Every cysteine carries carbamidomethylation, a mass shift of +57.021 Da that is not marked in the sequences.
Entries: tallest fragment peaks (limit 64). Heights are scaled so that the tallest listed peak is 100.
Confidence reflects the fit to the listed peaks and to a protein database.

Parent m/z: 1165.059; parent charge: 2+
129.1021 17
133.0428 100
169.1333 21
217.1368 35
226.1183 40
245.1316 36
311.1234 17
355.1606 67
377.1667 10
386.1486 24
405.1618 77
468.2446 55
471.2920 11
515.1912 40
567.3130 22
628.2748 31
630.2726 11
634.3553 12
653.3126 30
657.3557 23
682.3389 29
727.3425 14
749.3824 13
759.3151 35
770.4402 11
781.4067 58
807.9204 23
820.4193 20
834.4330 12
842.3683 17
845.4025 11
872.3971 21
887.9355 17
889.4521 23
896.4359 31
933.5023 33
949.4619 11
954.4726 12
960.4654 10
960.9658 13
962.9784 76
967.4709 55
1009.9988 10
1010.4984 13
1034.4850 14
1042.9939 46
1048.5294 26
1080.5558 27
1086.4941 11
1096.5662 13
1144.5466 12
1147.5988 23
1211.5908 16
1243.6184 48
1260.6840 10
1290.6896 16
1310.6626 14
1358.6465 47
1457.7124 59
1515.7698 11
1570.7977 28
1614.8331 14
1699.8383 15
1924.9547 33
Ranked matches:
1) LMCPQEIVDYIADKKDVYE (99%)
Modifications: only the fixed ones
Calculated mass: 2328.1018 Da
Intensity explained: 74%
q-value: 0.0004
From protein: Acyl carrier protein, mitochondrial (NDUFAB1, O14561)
Residues: 138-156
Measured neutral mass: 2328.103 Da
Annotated peaks: 133.0428: imm C(cam), 217.1368: a2, 226.1183: internal PQ, 245.1316: b2, 311.1234: y2, 355.1606: internal PQE, 377.1667: a3, 386.1486: internal CPQ, 405.1618: b3, 468.2446: internal PQEI, 471.2920: internal KKDV, 515.1912: internal CPQE, 567.3130: internal PQEIV, 630.2726: b5, 653.3126: y5, 682.3389: internal PQEIVD, 759.3151: b6, 781.4067: y6, 872.3971: b7, 896.4359: y7, 949.4619: y8-H2O, 954.4726: y16-NH3^2+, 960.4654: b16^2+, 960.9658: b16^2+ 13C, 962.9784: y16^2+, 967.4709: y8, 1009.9988: b17^2+, 1010.4984: b17^2+ 13C, 1034.4850: y17-NH3^2+, 1042.9939: y17^2+, 1080.5558: y9, 1086.4941: b9, 1243.6184: y10, 1358.6465: y11, 1457.7124: y12, 1570.7977: y13, 1699.8383: y14, 1924.9547: y16

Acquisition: The sample was prepared from Homo sapiens. Recorded for this sample: material: right atrium biopsy; clinical group: mitral valve regurgitation; fraction: 1. Cleaved with trypsin. The instrument in this experiment was Q Exactive; ions were fragmented by HCD.